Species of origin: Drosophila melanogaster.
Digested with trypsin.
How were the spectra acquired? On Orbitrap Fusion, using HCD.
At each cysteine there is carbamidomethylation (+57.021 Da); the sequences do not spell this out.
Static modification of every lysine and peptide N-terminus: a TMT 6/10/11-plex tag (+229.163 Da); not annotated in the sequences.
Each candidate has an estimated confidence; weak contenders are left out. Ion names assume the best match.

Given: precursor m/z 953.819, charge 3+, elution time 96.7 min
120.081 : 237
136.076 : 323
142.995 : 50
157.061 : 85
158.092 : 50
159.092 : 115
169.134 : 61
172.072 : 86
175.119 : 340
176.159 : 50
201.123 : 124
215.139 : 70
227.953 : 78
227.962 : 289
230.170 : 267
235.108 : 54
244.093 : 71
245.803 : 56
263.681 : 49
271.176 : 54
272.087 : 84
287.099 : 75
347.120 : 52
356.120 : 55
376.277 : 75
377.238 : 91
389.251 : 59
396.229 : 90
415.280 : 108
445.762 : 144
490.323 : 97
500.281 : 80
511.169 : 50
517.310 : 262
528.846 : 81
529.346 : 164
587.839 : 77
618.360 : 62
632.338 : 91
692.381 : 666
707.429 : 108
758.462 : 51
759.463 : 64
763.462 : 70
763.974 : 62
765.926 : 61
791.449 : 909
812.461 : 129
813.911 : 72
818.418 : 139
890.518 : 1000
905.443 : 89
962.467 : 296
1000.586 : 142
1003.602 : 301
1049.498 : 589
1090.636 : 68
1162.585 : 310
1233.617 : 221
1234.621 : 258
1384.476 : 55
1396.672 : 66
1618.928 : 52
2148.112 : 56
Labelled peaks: [(175.119, "y1"), (389.251, "y3"), (517.310, "y4"), (632.338, "y5"), (818.418, "y6"), (905.443, "y7"), (962.467, "y8"), (1049.498, "y9"), (1162.585, "y10"), (1233.617, "y11"), (1396.672, "y12"), (377.238, "b1"), (490.323, "b2"), (692.381, "b4"), (791.449, "b5"), (890.518, "b6"), (1003.602, "b7"), (1090.636, "b8"), (158.092, "y1-NH3"), (271.176, "y2-NH3"), (500.281, "y4-NH3"), (172.072, "int. GN"), (201.123, "int. IS"), (215.139, "int. TL"), (235.108, "int. YA"), (244.093, "int. DQ"), (287.099, "int. DGN"), (347.120, "int. SSDG"), (120.081, "imm(F)"), (136.076, "imm(Y)"), (159.092, "imm(W)"), (230.170, "whole tag"), (1234.621, "y11 iso1")]
Best candidate: FISDVVLSSDGNYALSGSWDQTLR (0.99)
Formula: C124[13C]4H196N31[15N]O42; Monoisotopic mass: 2858.4289 Da; Matched intensity: 74%; Protein: Small ribosomal subunit protein RACK1 (Rack1, O18640); Residues: 66-89; Neutral mass: 2858.435 Da; Cleavage: one end was not made by the enzyme